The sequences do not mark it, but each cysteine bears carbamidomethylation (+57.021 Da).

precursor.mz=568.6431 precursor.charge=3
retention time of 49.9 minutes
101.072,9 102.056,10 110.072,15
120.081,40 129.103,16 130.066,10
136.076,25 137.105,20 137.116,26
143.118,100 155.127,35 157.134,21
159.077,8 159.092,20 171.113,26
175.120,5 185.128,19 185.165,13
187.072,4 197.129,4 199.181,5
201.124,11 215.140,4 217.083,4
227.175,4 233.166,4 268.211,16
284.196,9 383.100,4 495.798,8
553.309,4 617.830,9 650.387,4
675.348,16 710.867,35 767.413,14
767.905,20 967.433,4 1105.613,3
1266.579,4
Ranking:
1. GILADEDSSR(+10)PVWLK(+8) (99%)
Molecular formula: C63[13C]12H120N14[15N]6O24 | Precursor mass error: +3.8 ppm | Backbone bonds with an ion: 8 of 14 | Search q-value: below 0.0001 | Measured neutral mass: 1702.907 Da
Fragment annotation: y1 = 155.13 | y2 = 268.21 | y8²⁺ = 495.80 | y9 = 1105.61 | y9²⁺ = 553.31 | y10²⁺ = 617.83 | y11²⁺ = 675.35 | y12²⁺ = 710.87 | y13²⁺ = 767.41 | b2 = 171.11 | b3 = 284.20 | y1-H2O = 137.12 | a2 = 143.12 | internal-LA-CO = 157.13 | internal-AD-CO = 159.08 | internal-LA = 185.13 | internal-AD = 187.07 | internal-PV = 197.13 | internal-IL-CO = 199.18 | internal-IL = 227.18 | imm(E) = 102.06 | imm(W) = 159.09

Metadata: Experimental condition: organism: Homo sapiens; hepatitis C virus; strain: Huh7.5; material: cell lysate streptavidin pull-down; extract: biotinylated proteins, streptavidin enrichment, in-gel trypsin digest. The peptides result from digestion with trypsin. Setup: Q Exactive, HCD.